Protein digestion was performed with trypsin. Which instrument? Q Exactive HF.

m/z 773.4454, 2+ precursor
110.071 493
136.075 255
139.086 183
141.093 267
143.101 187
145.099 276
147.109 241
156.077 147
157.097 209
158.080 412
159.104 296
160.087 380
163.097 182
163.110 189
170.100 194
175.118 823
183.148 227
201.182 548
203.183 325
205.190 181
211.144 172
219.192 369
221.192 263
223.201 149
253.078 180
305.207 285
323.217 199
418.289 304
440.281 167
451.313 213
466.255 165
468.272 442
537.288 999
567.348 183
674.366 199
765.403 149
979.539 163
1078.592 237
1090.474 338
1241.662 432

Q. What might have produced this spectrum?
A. (+304.21)-YVTIIDAPGHR (90%)

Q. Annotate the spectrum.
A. 110.07 [imm H] | 136.08 [imm Y] | 175.12 [y1] | 440.28 [a1] | 466.26 [y4] | 468.27 [b1] | 537.29 [y5] | 567.35 [b2] | 765.40 [y7] | 979.54 [y9] | 1078.59 [y10]

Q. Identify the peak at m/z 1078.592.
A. That's y10 at m/z 1078.592, in other words the last 10 residues (VTIIDAPGHR), charge 1+.

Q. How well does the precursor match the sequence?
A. Expected m/z 773.4382; deviation +9.4 ppm.

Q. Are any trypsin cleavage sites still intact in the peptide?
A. No missed cleavages.

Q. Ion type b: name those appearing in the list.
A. b1 and b2.